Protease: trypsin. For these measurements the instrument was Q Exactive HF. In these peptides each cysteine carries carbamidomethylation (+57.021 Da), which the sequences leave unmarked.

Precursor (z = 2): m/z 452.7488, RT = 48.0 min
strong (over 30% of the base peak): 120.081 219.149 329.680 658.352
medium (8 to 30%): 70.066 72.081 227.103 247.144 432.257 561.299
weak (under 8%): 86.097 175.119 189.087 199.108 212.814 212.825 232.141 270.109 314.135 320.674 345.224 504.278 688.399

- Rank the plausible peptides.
  FVPESIGR (very strong)

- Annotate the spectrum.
  329.680 -> y6++, 219.149 -> a2, 658.352 -> y6, 120.081 -> imm F, 432.257 -> y4, 247.144 -> b2, 70.066 -> imm P, 72.081 -> imm V, 227.103 -> internal PE, 561.299 -> y5, 199.108 -> internal PE-CO, 320.674 -> y6-H2O++, 86.097 -> imm L/I, 175.119 -> y1, 345.224 -> y3, 232.141 -> y2, 314.135 -> internal PES

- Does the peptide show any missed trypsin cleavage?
  There are none.

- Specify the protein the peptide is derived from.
  Small ribosomal subunit protein eS1 (RPS1, J9VLP5), residues 188 to 195.